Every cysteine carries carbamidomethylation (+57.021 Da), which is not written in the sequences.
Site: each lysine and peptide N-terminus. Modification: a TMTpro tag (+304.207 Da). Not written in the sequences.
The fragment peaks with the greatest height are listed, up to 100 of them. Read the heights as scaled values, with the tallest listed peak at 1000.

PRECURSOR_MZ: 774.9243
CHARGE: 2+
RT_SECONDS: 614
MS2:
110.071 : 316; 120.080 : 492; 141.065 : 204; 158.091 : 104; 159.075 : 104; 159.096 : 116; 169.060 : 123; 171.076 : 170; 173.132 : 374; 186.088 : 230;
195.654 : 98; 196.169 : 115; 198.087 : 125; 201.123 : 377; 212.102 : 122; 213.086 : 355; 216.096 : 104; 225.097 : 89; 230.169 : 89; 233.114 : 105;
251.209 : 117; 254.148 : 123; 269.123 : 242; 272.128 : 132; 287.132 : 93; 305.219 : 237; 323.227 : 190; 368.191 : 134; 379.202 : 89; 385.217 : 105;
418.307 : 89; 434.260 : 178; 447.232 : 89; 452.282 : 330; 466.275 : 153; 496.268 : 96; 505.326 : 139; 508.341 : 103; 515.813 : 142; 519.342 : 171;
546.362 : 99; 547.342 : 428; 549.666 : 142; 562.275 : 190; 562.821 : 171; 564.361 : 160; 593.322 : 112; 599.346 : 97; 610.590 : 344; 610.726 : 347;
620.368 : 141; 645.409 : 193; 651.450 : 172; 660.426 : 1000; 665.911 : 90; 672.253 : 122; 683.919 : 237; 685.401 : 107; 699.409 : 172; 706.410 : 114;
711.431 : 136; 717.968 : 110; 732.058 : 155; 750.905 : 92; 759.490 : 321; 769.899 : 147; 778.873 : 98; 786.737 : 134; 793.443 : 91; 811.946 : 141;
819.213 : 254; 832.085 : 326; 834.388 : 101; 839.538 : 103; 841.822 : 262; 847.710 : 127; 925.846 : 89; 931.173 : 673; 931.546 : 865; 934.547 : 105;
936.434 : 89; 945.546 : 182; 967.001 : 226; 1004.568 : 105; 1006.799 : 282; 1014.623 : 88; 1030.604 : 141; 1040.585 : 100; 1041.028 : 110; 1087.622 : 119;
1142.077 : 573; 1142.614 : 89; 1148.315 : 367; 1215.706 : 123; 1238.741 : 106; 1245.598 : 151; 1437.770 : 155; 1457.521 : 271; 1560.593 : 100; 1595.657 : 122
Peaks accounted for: y_2 +VD (233.114), b_1 +E (434.260), b_2 +I (547.342), b_3 +L (660.426), b_4 +V (759.490), b_6 +GD (931.546), b_7 +V (1030.604), b_8 +G (1087.622), b_9 +Q (1215.706), a_2 (519.342)
Best match: EILVGDVGQTVD (high, 99%)
Modified residues: only the fixed ones; Monoisotopic mass: 1547.8367 Da; Error: -1.7 ppm; Intensity explained: 18%; Cleavages seen: 9 of 11; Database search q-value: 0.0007; Protein match: Cofilin-1 (CFL1, P23528); Order not shown by the fragments: G5-D6, V11-D12

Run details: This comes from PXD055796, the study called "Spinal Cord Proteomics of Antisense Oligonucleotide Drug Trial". The specimen is from Homo sapiens. Experimental condition: run type: fraction series; material: spinal cord tissue; extract: high-pH reversed-phase peptide fraction; fraction: 49. Enzyme: trypsin. Peptides were fragmented with HCD and the spectra were recorded on Orbitrap Astral.